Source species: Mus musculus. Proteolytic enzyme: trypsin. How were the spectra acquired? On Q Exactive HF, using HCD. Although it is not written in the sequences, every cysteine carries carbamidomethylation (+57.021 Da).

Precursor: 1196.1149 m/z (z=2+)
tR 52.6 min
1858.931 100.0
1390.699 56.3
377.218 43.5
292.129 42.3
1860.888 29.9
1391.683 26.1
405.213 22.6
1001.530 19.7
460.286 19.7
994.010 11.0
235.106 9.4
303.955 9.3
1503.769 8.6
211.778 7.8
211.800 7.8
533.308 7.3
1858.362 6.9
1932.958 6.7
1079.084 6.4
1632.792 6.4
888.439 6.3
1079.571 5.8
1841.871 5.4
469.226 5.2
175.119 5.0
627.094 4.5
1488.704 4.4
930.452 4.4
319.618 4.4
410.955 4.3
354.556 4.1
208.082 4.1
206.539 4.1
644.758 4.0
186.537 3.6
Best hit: YAGLKPEELPTCESLKDTIAR, probability 90%
Modified residues: only the fixed ones | Protein: Phosphoglycerate mutase 2 (Pgam2, O70250) | Position in protein: 142-162 | Taxon: Mus musculus | Observed mass: 2390.215 Da
Marked peaks:
175.119  y1
235.106  b2
292.129  b3
377.218  a4
405.213  b4
460.286  y4
469.226  internal-PEEL
533.308  b5
888.439  b8
994.010  y17(2+)
1001.530  b9
1390.699  y12
1488.704  b13
1503.769  y13
1858.931  y16